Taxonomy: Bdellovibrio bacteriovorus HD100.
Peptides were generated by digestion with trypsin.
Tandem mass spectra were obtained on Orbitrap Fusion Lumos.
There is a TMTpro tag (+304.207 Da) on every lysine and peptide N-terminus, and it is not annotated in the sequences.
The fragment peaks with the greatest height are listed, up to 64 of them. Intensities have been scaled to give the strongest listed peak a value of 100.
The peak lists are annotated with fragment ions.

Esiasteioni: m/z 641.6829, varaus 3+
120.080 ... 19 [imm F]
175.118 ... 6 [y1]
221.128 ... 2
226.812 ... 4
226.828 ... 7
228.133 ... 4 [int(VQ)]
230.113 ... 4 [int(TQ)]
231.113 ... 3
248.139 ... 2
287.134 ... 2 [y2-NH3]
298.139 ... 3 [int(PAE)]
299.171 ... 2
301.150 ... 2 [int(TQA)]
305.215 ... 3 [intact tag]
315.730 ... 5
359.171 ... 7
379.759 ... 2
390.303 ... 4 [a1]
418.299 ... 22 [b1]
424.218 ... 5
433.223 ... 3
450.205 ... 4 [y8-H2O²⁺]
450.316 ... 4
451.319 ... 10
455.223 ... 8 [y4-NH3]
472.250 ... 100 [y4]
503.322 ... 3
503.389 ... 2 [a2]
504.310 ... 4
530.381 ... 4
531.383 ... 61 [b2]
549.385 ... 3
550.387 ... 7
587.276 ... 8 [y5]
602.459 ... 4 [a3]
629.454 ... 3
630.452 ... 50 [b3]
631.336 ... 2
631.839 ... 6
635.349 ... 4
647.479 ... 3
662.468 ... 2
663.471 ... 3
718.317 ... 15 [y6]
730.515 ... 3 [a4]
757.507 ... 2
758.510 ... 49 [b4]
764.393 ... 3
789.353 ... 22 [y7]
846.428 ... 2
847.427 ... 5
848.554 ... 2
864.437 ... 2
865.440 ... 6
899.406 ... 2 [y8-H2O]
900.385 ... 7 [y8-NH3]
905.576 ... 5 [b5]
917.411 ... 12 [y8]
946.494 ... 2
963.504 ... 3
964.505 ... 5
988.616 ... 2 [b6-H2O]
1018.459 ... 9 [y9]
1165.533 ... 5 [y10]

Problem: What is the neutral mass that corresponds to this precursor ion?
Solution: The m/z less the proton mass (1.00728), all multiplied by 3, is 1922.027 Da.

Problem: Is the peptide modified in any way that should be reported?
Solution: No modifications to list.

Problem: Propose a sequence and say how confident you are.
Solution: {"LLVQFTQAMDPAER": "99%"}
Another precursor seems to contribute: QAMETVINALVK (3+, m/z 642.38): y1 451.319, b2 504.310, y2 550.387, b3 635.349, y3 663.471, b4 764.393, y5 848.554, b5 865.440, b6 964.505